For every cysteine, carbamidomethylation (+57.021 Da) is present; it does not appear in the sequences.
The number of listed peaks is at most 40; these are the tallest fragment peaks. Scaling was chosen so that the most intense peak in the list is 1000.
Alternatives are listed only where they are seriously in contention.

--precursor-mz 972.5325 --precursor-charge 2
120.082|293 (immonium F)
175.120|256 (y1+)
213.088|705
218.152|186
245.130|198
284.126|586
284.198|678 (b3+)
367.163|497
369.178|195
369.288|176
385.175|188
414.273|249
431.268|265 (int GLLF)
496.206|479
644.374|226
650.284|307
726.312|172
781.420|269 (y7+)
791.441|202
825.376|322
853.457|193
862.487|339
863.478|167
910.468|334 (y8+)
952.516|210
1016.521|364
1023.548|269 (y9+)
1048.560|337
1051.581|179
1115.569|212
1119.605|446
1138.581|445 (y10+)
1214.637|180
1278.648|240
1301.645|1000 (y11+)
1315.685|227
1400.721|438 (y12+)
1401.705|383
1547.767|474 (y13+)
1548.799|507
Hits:
1. LGLLFVYDLETASAIYR, high, 99%
Elemental formula: C92H142N20O26 | Cleavages seen: 9 of 16 | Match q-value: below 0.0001 | Precursor neutral mass: 1943.050 Da | Residues whose order the peaks leave open: L1-L3, T11-Y16

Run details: The origin of the sample is Arabidopsis thaliana. Experimental condition: strain: Col-0; genotype: wild type; material: seedlings (cotyledons); treatment: lincomycin; time: 6 days after sowing; extract: soluble protein fraction. The sample was digested using trypsin. The mass spectrometer used for acquisition was Q Exactive.